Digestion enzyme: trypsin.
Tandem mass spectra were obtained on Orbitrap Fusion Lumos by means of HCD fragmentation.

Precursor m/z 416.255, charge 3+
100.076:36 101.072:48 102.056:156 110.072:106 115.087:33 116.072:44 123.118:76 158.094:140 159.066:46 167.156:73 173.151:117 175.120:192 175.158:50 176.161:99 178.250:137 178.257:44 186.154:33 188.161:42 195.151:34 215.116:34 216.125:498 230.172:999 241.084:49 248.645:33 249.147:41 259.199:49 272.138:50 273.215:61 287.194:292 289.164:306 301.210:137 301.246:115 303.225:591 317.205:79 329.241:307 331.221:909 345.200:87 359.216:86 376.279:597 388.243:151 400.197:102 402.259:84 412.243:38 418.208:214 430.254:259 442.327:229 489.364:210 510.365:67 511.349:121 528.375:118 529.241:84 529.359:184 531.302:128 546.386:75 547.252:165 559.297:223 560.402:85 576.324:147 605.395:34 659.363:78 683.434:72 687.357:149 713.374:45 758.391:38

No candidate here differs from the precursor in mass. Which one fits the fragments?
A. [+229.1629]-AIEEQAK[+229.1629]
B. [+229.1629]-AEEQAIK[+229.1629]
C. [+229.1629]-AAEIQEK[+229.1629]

B
b and y ions with a match: 2 for A, 8 for B and 2 for C.

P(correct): 99%
Labelled peaks:
376.28: y1
489.36: y2
560.40: y3
301.21: b1
430.25: b2
559.30: b3
687.36: b4
758.39: b5
412.24: b2-H2O
273.22: a1
402.26: a2
531.30: a3
659.36: a4
101.07: imm Q
102.06: imm E
230.17: whole tag